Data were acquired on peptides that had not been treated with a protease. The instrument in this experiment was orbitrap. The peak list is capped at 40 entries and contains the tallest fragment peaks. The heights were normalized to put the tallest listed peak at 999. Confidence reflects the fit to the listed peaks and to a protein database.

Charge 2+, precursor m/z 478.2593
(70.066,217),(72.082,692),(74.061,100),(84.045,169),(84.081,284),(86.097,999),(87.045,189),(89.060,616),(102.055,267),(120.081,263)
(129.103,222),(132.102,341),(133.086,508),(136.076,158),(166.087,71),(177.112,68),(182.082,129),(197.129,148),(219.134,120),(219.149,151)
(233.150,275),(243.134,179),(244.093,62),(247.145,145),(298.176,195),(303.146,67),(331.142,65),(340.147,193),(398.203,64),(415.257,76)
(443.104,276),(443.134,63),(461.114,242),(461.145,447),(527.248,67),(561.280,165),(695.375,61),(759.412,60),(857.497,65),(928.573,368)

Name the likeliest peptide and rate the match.
TPVPSVNEL [fairly high]

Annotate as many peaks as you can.
ion	m/z
imm. L/I	86.10
imm. V	72.08
y1	132.10
imm. E	102.06
imm. P	70.07
b3	298.18
y2-H2O	243.13
imm. E-H2O	84.05
y5	561.28
a1	74.06
internal PSVNE	527.25
internal PSVN	398.20
b7	695.38

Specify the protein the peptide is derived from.
InaD-like protein (PATJ, Q8NI35), residues 898 to 906.

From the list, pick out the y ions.
y1 and y5.

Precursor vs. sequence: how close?
The expected m/z is 478.2584, making the error +1.9 ppm.

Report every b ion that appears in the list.
b3 and b7.